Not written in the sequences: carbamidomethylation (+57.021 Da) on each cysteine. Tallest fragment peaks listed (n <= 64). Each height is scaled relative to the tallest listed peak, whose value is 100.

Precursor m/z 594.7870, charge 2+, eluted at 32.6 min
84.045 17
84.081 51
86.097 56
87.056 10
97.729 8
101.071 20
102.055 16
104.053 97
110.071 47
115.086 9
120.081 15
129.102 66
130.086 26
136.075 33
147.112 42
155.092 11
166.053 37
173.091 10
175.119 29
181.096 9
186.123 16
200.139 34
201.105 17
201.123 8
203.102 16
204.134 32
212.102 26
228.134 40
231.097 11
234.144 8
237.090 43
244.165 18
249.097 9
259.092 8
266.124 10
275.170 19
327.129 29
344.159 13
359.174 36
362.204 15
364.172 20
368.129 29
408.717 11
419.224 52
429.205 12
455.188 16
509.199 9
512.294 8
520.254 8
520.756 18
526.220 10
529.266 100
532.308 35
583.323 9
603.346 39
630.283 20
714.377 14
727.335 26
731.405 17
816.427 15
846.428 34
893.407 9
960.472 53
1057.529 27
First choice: MPNDQALGSAGK
Probability: 99%
Modified residues: none | Intensity explained: 59% | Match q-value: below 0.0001 | Protein: Neogenin (Neo1, P97798) | Protein positions: 1091-1102 | Species: Mus musculus | Order taken from the database: none
What each peak is: 147.11 y_1 | 204.13 y_2 | 275.17 y_3 | 362.20 y_4 | 419.22 y_5 | 532.31 y_6 | 603.35 y_7 | 731.41 y_8 | 846.43 y_9 | 960.47 y_10 | 1057.53 y_11 | 529.27 y_11++ | 129.10 y_1-H2O | 130.09 y_1-NH3 | 186.12 y_2-H2O | 714.38 y_8-NH3 | 520.76 y_11-NH3++ | 201.11 a_2 | 212.10 internal-PN | 327.13 internal-PND | 455.19 internal-PNDQ | 84.05 immonium Q-NH3 | 84.08 immonium K-NH3 | 86.10 immonium L/I | 87.06 immonium N | 101.07 immonium Q | 104.05 immonium M

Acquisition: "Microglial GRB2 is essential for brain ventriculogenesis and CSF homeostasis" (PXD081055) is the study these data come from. The sample was sourced from Mus musculus. Experimental condition: material: whole brain; genotype: wild type (Grb2 fl/fl control). Digestion of the proteins employed trypsin. The fragmentation method was HCD, and the measurements were made on Q Exactive Plus.